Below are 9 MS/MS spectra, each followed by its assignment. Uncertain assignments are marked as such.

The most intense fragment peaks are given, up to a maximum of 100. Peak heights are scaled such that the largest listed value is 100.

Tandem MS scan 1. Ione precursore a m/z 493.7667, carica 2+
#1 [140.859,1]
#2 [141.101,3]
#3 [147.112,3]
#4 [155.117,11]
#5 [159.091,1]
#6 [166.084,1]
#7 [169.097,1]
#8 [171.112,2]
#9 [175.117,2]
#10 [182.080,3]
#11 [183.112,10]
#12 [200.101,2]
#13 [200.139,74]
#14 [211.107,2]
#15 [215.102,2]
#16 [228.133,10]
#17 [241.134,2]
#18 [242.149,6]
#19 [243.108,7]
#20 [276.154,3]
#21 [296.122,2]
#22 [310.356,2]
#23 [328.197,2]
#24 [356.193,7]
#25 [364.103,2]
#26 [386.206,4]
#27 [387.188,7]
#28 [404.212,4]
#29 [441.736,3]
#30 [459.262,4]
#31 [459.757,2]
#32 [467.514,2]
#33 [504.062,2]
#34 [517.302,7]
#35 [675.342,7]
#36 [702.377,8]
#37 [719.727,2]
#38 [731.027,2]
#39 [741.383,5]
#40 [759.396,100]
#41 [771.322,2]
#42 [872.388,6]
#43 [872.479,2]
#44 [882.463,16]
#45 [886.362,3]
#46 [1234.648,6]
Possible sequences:
#1 NIGGQIQEK (almost certain)
Modified residues: none; Chemical formula: C41H71N13O15; Precursor mass error: -0.4 ppm; Organism: Homo sapiens; Measured neutral mass: 985.519 Da; Order not shown by the fragments: G4-I6
Assignments:
m/z 147.112: y_1
m/z 171.112: IG internal
m/z 200.139: a_2
m/z 211.107: b_2-NH3
m/z 228.133: b_2
m/z 242.149: QI internal
m/z 243.108: GGQ internal
m/z 276.154: y_2
m/z 356.193: IGGQ internal
m/z 386.206: y_3-H2O
m/z 387.188: y_3-NH3
m/z 404.212: y_3
m/z 702.377: y_6
m/z 741.383: y_7-H2O
m/z 759.396: y_7
m/z 872.479: y_8

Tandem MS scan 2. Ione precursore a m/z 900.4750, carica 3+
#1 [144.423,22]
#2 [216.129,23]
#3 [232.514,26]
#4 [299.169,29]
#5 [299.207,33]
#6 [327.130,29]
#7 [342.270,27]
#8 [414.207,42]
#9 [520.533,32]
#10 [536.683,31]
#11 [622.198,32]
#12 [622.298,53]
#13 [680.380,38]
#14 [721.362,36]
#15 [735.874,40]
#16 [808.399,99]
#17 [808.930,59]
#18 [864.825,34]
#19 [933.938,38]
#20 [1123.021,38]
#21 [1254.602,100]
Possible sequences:
#1 NWINETILVPLVQEIESVSTQMR (about even)
Measured neutral mass: 2698.403 Da
Assignments:
m/z 414.207: b_3
m/z 622.298: y_5
m/z 721.362: y_6
m/z 808.399: y_7
m/z 808.930: y_14²⁺

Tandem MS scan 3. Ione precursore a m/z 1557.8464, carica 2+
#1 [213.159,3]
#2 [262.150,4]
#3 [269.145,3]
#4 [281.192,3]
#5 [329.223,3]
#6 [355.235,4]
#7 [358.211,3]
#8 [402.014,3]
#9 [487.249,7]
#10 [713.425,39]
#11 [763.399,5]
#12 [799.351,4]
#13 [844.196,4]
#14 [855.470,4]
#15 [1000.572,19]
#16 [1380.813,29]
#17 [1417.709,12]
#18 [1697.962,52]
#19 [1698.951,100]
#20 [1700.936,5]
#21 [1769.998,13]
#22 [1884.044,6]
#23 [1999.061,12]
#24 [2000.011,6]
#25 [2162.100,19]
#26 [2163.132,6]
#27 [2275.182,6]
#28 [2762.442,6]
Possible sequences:
#1 LVAAPLFELYDNAPGYGPIISSLPQLLSR (highly likely)
Modified residues: none; Chemical formula: C146H228N34O41; Precursor mass error: -0.6 ppm; Organism: Homo sapiens; Measured neutral mass: 3113.678 Da; Order not shown by the fragments: L1-V2, P5-A13, P14-Y16, G17-I20, S21-L23, P24-L27, S28-R29
Assignments:
m/z 213.159: b_2
m/z 262.150: y_2
m/z 355.235: b_4
m/z 358.211: y_3-NH3
m/z 487.249: PLFE internal
m/z 713.425: y_6
m/z 763.399: PLFELY internal
m/z 1000.572: y_9
m/z 1380.813: y_13
m/z 1697.962: y_16
m/z 1698.951: y_16 13C

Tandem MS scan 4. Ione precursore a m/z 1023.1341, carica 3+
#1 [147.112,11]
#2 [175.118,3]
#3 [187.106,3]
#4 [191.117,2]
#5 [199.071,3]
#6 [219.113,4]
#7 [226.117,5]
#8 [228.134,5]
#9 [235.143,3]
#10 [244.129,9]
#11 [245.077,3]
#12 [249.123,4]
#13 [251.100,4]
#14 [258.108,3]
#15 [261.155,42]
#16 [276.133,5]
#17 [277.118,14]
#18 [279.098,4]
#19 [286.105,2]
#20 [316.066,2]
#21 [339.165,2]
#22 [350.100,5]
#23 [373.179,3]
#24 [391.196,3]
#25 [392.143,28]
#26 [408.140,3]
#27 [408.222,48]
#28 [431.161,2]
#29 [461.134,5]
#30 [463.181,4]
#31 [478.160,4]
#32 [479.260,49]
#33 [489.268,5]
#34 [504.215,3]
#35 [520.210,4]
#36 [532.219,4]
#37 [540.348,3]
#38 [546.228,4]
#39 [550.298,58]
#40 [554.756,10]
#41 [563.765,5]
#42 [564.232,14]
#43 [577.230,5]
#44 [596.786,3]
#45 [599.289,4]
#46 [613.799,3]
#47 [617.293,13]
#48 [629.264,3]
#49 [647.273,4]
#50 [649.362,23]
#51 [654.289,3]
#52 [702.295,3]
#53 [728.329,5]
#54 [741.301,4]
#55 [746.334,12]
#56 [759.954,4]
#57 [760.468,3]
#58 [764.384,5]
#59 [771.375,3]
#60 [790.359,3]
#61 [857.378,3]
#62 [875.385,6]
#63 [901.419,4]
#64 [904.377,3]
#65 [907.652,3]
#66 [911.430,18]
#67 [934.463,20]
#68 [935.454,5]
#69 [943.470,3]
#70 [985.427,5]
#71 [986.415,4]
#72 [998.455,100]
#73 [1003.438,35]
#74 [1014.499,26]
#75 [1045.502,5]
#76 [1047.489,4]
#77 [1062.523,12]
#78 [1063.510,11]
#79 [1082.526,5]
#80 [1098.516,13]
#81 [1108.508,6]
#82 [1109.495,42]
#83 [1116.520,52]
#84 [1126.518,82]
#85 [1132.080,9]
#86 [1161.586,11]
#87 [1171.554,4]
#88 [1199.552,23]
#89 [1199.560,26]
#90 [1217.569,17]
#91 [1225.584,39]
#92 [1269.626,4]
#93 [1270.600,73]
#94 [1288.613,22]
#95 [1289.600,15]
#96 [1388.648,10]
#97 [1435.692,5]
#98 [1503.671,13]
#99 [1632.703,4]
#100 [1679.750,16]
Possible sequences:
#1 VGTDMLEEQITAFEDYVQSM[Oxidation]DVAAFNK (almost certain)
Modified residues: oxidation on M20; Chemical formula: C133H203N31O48S2; Precursor mass error: -1.1 ppm; Organism: Homo sapiens; Measured neutral mass: 3066.380 Da; Order not shown by the fragments: V1-D4
Assignments:
m/z 147.112: y_1
m/z 191.117: AF-CO internal
m/z 219.113: AF internal
m/z 228.134: VQ internal
m/z 244.129: y_2-NH3
m/z 245.077: ED internal
m/z 249.123: FE-CO internal
m/z 251.100: DY-CO internal
m/z 258.108: EQ internal
m/z 261.155: y_2
m/z 277.118: FE internal
m/z 279.098: DY internal
m/z 350.100: SM[Oxidation]D internal
m/z 373.179: b_4
m/z 391.196: y_3-NH3
m/z 392.143: FED internal
m/z 408.140: EDY internal
m/z 408.222: y_3
m/z 463.181: AFED internal
m/z 478.160: QSM[Oxidation]D internal
m/z 479.260: y_4
m/z 504.215: b_5
m/z 550.298: y_5
m/z 554.756: y_10-H2O²⁺
m/z 563.765: y_10²⁺
m/z 599.289: b_6-H2O
m/z 617.293: b_6
m/z 649.362: y_6
m/z 728.329: b_7-H2O
m/z 746.334: b_7
m/z 764.384: y_7
m/z 857.378: b_8-H2O
m/z 875.385: b_8
m/z 911.430: y_8
m/z 934.463: y_9-CH4SO
m/z 985.427: b_9-H2O
m/z 986.415: b_9-NH3
m/z 998.455: y_9
m/z 1003.438: b_9
m/z 1062.523: y_10-CH4SO
m/z 1098.516: b_10-H2O
m/z 1108.508: y_10-H2O
m/z 1109.495: y_10-NH3
m/z 1116.520: b_10
m/z 1126.518: y_10
m/z 1161.586: y_11-CH4SO
m/z 1199.560: b_11-H2O
m/z 1217.569: b_11
m/z 1225.584: y_11
m/z 1270.600: b_12-H2O
m/z 1288.613: b_12
m/z 1388.648: y_12
m/z 1435.692: b_13
m/z 1503.671: y_13
m/z 1632.703: y_14
m/z 1679.750: b_15

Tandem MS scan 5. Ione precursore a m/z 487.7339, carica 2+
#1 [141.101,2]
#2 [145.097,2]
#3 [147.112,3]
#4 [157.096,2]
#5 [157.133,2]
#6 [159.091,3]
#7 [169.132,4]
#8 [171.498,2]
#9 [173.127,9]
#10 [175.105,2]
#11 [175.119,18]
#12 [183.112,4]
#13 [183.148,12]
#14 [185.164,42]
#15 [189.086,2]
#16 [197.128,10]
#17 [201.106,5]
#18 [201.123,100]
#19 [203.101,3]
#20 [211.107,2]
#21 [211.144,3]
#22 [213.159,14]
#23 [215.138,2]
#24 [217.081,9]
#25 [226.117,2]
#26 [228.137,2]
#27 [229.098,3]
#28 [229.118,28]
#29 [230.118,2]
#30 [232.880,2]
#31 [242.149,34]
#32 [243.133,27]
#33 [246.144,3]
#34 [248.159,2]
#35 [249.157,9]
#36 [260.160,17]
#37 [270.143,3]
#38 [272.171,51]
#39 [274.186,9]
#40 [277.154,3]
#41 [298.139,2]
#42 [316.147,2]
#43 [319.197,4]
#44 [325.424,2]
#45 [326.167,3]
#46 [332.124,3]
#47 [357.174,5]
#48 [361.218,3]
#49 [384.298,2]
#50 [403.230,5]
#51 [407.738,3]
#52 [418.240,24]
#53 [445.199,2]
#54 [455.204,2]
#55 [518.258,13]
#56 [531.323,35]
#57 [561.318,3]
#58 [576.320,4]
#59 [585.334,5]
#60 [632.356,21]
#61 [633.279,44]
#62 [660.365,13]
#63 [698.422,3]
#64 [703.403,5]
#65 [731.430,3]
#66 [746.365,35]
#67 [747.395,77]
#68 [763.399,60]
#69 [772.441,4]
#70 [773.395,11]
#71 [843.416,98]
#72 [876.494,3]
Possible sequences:
#1 MPLDDLDR (almost certain)
Modified residues: none; Chemical formula: C40H67N11O15S; Precursor mass error: -0.7 ppm; Organism: Homo sapiens; Measured neutral mass: 973.453 Da; Order not shown by the fragments: L6-D7
Assignments:
m/z 175.119: y_1
m/z 201.106: a_2
m/z 229.098: b_2
m/z 326.167: PLD internal
m/z 403.230: y_3
m/z 518.258: y_4
m/z 633.279: y_5
m/z 746.365: y_6
m/z 843.416: y_7

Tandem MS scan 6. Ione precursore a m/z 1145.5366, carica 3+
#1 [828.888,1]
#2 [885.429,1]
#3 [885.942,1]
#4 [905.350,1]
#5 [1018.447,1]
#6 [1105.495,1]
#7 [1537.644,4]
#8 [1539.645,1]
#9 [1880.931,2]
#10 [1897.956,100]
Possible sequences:
#1 EVQAEAGTSTMLSCEVAQAQTEVM[Oxidation]WYKDGKK (about even)
#2 EVQAEAGTSTM[Oxidation]LSCEVAQAQTEVMWYKDGKK (less likely)
The site of the modification is ambiguous.
Measured neutral mass: 3433.588 Da
Assignments under the best match:
m/z 1105.495: b_11
m/z 1537.644: b_15
m/z 1880.931: y_16-NH3
m/z 1897.956: y_16

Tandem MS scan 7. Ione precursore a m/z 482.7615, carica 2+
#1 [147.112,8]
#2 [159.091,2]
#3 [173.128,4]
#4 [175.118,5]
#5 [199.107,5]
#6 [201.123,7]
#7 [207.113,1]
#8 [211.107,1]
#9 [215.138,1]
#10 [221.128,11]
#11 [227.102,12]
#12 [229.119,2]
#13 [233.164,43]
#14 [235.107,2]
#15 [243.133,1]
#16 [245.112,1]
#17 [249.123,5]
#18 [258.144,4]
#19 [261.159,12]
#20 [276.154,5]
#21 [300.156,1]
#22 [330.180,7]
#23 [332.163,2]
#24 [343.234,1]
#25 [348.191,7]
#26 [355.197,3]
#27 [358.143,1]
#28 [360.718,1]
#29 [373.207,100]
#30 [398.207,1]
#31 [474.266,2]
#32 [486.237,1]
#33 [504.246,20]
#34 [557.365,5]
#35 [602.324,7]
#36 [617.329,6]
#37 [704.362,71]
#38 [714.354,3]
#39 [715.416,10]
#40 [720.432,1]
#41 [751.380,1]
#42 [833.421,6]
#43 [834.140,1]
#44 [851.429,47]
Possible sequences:
#1 IFSLMPEK (almost certain)
Modified residues: none; Chemical formula: C45H73N9O12S; Precursor mass error: -1.5 ppm; Organism: Homo sapiens; Measured neutral mass: 963.508 Da; Order not shown by the fragments: none
Assignments:
m/z 147.112: y_1
m/z 173.128: SL-CO internal
m/z 199.107: PE-CO internal
m/z 201.123: SL internal
m/z 207.113: FS-CO internal
m/z 227.102: PE internal
m/z 233.164: a_2
m/z 235.107: FS internal
m/z 258.144: y_2-H2O
m/z 261.159: b_2
m/z 276.154: y_2
m/z 330.180: b_3-H2O
m/z 332.163: SLM internal
m/z 348.191: b_3
m/z 355.197: y_3-H2O
m/z 358.143: MPE internal
m/z 373.207: y_3
m/z 486.237: y_4-H2O
m/z 504.246: y_4
m/z 617.329: y_5
m/z 704.362: y_6
m/z 833.421: y_7-H2O
m/z 851.429: y_7

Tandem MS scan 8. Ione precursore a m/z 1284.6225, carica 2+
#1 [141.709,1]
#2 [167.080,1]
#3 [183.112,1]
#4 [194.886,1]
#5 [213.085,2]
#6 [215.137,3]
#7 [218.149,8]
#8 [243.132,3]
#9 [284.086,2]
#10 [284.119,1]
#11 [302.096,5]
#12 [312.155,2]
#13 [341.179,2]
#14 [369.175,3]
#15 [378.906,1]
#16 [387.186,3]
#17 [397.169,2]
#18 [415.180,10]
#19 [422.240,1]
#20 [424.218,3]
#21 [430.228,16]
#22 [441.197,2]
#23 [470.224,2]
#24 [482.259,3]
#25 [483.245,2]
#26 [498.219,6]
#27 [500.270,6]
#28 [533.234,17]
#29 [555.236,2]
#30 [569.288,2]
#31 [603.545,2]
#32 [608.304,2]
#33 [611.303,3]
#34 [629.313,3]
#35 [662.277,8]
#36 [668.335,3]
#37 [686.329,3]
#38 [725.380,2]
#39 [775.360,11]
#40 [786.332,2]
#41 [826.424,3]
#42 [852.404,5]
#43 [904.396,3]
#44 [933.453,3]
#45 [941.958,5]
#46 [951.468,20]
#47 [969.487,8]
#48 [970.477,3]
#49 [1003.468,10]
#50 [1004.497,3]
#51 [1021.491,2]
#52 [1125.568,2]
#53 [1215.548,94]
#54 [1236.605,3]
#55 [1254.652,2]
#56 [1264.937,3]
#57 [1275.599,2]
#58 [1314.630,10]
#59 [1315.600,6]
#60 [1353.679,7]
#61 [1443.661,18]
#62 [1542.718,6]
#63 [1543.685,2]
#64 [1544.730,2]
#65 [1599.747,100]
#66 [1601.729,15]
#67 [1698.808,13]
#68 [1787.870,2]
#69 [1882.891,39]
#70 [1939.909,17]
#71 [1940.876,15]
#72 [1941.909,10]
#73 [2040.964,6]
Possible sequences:
#1 LEGDLTGPSVGVEVPDVELECPDAK (almost certain)
Modified residues: none; Chemical formula: C110H178N26O42S; Precursor mass error: -0.3 ppm; Organism: Homo sapiens; Measured neutral mass: 2567.230 Da; Order not shown by the fragments: L1-E2, G3-D4, P8-S9, P15-D16, P22-D23, A24-K25
Assignments:
m/z 213.085: PD internal
m/z 215.137: a_2
m/z 218.149: y_2
m/z 243.132: b_2
m/z 284.086: EGD-H2O internal
m/z 302.096: EGD internal
m/z 312.155: VPD internal
m/z 341.179: GPSV internal
m/z 387.186: a_4
m/z 397.169: b_4-H2O
m/z 415.180: b_4
m/z 430.228: y_4
m/z 441.197: EVPD internal
m/z 533.234: y_5
m/z 569.288: PSVGVE internal
m/z 611.303: b_6-H2O
m/z 629.313: b_6
m/z 662.277: y_6
m/z 686.329: b_7
m/z 775.360: y_7
m/z 852.404: b_9-H2O
m/z 904.396: y_8
m/z 933.453: y_18-NH3²⁺
m/z 941.958: y_18²⁺
m/z 951.468: b_10-H2O
m/z 969.487: b_10
m/z 970.477: y_19²⁺
m/z 1003.468: y_9
m/z 1125.568: b_12
m/z 1215.548: y_11
m/z 1236.605: b_13-H2O
m/z 1275.599: precursor-H2O²⁺
m/z 1314.630: y_12
m/z 1353.679: b_14
m/z 1443.661: y_13
m/z 1542.718: y_14
m/z 1599.747: y_15
m/z 1698.808: y_16
m/z 1882.891: y_18
m/z 1939.909: y_19
m/z 2040.964: y_20

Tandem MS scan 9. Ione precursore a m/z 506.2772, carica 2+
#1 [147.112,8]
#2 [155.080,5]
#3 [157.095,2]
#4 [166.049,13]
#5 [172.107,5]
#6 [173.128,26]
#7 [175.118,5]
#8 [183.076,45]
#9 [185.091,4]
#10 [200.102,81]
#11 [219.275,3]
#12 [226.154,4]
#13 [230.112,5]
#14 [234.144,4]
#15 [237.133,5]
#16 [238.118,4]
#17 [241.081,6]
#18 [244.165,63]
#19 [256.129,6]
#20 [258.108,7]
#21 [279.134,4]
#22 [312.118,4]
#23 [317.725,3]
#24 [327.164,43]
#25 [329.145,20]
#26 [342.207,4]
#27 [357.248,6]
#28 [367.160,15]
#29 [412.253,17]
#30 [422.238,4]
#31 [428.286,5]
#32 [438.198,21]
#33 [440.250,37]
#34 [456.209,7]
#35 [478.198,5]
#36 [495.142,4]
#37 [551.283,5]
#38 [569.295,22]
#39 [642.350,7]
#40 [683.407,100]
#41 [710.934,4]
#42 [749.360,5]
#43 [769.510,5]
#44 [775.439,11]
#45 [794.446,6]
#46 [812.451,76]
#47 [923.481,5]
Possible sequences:
#1 AQEPSAAIPK (almost certain)
Modified residues: none; Chemical formula: C44H74N12O15; Precursor mass error: +0.2 ppm; Organism: Homo sapiens; Measured neutral mass: 1010.540 Da; Order not shown by the fragments: A1-Q2, P4-A6
Assignments:
m/z 147.112: y_1
m/z 172.107: a_2
m/z 183.076: b_2-NH3
m/z 185.091: PS internal
m/z 200.102: b_2
m/z 226.154: y_2-H2O
m/z 230.112: SAA internal
m/z 238.118: PSA-H2O internal
m/z 244.165: y_2
m/z 256.129: PSA internal
m/z 258.108: QE internal
m/z 312.118: b_3-NH3
m/z 327.164: PSAA internal
m/z 329.145: b_3
m/z 342.207: y_7²⁺
m/z 357.248: y_3
m/z 428.286: y_4
m/z 440.250: PSAAI internal
m/z 683.407: y_7
m/z 794.446: y_8-H2O
m/z 812.451: y_8
m/z 923.481: y_9-NH3

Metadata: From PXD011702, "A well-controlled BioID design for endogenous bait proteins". Organism: Homo sapiens. HCT116 cells, doxorubicin 1 µM and biotin 50 µM for 24 h, RIPA lysis, streptavidin bead enrichment of biotinylated proteins, on-bead trypsin digestion, label-free LC-MS/MS on Q Exactive (HCD). The proteins underwent trypsin digestion. The mass spectrometer used for acquisition was Q Exactive. Fragment m/z values are singly charged equivalents where a charge could be assigned, and as recorded otherwise.